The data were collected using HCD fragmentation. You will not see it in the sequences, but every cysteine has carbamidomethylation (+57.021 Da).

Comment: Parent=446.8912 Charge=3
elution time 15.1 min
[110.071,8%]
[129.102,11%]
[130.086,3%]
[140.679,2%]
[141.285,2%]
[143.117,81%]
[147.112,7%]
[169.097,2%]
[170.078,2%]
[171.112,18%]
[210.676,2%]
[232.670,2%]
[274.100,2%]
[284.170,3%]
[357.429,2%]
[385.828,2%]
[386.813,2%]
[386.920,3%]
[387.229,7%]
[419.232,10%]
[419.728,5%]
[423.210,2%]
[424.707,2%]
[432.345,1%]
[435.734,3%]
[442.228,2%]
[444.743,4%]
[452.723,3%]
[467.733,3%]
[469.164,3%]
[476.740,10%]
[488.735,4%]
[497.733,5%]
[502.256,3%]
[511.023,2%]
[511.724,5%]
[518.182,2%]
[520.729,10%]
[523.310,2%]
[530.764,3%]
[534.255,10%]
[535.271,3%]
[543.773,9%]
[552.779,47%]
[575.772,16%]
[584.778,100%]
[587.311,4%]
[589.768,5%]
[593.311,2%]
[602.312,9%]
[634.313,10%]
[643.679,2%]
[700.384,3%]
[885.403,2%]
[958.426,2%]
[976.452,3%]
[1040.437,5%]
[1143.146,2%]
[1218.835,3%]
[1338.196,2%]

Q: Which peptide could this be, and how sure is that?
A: AVTDDHIRM(ox)HK [0.99]

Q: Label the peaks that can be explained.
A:
y1	147.112
y2	284.170
y4	587.311
y5	700.384
y6^2+	419.232
y7^2+	476.740
y8^2+	534.255
y9^2+	584.778
y10^2+	634.313
y10^3+	423.210
b2	171.112
y1-H2O	129.102
y1-NH3	130.086
y4-CH4SO	523.310
y6-CH4SO^2+	387.229
y7-CH4SO^2+	444.743
y7-H2O^2+	467.733
y8-CH4SO^2+	502.256
y9-CH4SO^2+	552.779
y9-H2O^2+	575.772
y10-CH4SO^2+	602.312
a2	143.117
int(TDDH)	469.164
Imm-H	110.071